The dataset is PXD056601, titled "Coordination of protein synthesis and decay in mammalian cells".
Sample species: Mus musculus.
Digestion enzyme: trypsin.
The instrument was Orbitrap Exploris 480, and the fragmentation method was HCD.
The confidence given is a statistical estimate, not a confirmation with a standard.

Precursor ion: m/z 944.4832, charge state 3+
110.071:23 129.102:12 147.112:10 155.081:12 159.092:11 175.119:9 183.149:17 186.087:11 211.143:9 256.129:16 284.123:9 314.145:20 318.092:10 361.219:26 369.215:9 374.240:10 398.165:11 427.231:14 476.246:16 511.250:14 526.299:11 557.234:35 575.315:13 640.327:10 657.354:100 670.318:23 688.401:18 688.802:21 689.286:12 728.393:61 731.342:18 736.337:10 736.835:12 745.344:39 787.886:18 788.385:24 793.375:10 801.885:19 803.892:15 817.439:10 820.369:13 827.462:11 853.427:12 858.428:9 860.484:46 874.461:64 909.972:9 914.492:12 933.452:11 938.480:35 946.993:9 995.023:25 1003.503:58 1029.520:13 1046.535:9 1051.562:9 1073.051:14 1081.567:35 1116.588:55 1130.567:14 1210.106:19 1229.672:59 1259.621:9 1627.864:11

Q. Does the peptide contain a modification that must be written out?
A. No, none.

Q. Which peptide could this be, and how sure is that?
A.
1. LPGTWDPATHQGGNGILLEGELVDVSR (0.99)

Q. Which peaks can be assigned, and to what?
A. 110.071 is immonium H; 155.081 is internal PG; 159.092 is immonium W; 175.119 is y1+; 183.149 is a2+; 211.143 is b2+; 256.129 is internal PGT; 284.123 is internal DPA; 361.219 is y3+; 369.215 is b4+; 476.246 is y4+; 557.234 is internal PGTWD; 575.315 is y5+; 670.318 is b6+; 688.401 is y6+; 736.337 is b15-H2O++; 736.835 is b15-NH3++; 745.344 is b15++; 793.375 is b16-NH3++; 801.885 is b16++; 817.439 is y7+; 858.428 is b17++; 874.461 is y8+; 938.480 is precursor-H2O+++; 946.993 is y18++; 1003.503 is y9+; 1073.051 is y21-NH3++; 1081.567 is y21++; 1116.588 is y10+; 1130.567 is y22-NH3++; 1229.672 is y11+; 1627.864 is y16+
Looks chimeric with: GQQLVMMPNKHNVEVLGILSDDVETDSVAPGENLK (4+), giving 147.112 is y1+; 186.087 is b2+; 314.145 is b3+; 374.240 is y3+; 427.231 is b4+; 526.299 is b5+; 657.354 is y6+; 728.393 is y7+; 827.462 is y8+; 914.492 is y9+; 1029.520 is y10+